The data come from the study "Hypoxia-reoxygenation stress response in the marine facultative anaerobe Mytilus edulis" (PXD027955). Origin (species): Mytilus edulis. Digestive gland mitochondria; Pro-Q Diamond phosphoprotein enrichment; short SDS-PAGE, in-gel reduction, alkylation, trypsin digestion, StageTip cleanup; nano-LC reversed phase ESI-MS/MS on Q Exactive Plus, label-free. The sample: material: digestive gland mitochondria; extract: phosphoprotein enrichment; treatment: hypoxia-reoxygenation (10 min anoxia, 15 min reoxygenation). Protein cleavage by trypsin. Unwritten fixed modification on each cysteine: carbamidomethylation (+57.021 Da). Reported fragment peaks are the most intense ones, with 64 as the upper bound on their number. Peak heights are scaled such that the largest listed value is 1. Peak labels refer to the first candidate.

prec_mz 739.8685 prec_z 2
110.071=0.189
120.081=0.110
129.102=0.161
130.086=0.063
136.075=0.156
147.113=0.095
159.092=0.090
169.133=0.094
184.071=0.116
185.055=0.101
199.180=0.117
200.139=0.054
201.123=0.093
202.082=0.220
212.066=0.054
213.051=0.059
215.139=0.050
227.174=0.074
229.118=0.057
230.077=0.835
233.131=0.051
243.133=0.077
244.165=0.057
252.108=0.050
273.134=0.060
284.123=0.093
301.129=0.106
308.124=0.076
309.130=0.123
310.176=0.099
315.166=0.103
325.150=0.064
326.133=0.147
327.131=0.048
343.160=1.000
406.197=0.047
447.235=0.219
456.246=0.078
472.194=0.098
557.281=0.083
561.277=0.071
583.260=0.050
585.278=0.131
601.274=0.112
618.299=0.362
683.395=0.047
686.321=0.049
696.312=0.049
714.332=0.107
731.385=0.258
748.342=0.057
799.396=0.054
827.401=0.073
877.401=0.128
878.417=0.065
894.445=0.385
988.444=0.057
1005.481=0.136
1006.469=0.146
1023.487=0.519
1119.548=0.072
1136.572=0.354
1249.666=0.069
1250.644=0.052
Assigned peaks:
- immonium H, 110.07
- y1-18, 129.10
- y1-17, 130.09
- immonium Y, 136.08
- y1, 147.11
- int(LL-28), 199.18
- int(DL-28), 201.12
- a2, 202.08
- b2-18, 212.07
- b2-17, 213.05
- int(LE-28), 215.14
- int(LL), 227.17
- int(DL), 229.12
- b2, 230.08
- int(LE), 243.13
- int(NH), 252.11
- int(HY-28), 273.13
- int(HY), 301.13
- int(GNH), 309.13
- y2, 310.18
- a3, 315.17
- b3-18, 325.15
- b3-17, 326.13
- b3, 343.16
- int(LEY), 406.20
- y3, 447.24
- b4, 456.25
- int(GNHY), 472.19
- y4, 561.28
- y5-17, 601.27
- y5, 618.30
- y6, 731.39
- y7, 894.45
- y8-18, 1005.48
- y8-17, 1006.47
- y8, 1023.49
- y9-17, 1119.55
- y9, 1136.57
- y10, 1249.67
Hits: {"NDLLEYIGNHYK": "secure"}
PTMs: none; Theoretical neutral mass: 1477.7201 Da; Precursor error: +1.6 ppm; Share of listed intensity explained: 79%; Residues the ladder does not order: N1-D2